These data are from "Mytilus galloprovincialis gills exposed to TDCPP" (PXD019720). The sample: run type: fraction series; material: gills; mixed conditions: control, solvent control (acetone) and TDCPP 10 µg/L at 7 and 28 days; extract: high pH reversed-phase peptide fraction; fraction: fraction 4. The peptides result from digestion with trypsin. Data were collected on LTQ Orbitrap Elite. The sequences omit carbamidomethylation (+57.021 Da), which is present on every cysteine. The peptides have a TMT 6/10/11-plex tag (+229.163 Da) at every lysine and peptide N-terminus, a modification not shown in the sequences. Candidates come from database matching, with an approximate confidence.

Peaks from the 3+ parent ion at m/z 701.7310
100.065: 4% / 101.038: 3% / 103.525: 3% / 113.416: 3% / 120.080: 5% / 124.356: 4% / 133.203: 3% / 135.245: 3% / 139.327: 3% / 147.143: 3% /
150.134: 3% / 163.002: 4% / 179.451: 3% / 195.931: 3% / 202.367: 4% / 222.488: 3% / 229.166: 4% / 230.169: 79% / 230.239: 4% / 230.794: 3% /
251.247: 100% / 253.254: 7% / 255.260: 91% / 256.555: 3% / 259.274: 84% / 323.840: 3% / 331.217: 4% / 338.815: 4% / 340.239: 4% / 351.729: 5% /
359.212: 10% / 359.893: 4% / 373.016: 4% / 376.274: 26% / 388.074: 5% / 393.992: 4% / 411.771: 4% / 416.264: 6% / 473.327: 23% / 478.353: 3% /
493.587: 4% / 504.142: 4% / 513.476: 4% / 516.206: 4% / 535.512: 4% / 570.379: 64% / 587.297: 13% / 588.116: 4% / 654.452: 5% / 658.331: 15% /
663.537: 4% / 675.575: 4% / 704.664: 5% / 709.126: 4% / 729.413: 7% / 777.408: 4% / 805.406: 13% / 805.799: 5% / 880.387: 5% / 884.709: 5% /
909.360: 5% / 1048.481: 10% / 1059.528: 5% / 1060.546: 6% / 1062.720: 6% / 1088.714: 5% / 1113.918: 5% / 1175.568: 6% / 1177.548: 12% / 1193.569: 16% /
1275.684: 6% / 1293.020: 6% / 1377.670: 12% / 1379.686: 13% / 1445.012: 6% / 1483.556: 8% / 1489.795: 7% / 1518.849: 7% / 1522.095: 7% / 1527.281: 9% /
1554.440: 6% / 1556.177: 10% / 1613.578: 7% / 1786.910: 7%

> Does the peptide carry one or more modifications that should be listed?
None to report.

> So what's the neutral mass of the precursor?
Multiplying (m/z − 1.00728) by 3 gives a neutral mass of 2102.171 Da.

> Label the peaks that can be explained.
- 376.274: y1
- 473.327: y2
- 570.379: y3
- 359.212: b1
- 587.297: b3
- 658.331: b4
- 805.406: b5
- 1048.481: b7
- 331.217: a1
- 777.408: a5
- 120.080: imm F
- 230.169: whole tag

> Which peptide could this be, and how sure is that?
ENNAFNEQKPPK
Match confidence: 0.99

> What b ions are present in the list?
b1, b3, b4, b5 and b7.

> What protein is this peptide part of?
Uncharacterized protein (MGAL_10B020840, A0A8B6FGP2), residues 661 to 672 (not unique: other genes encoding it, 1).

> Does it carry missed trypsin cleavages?
No missed sites.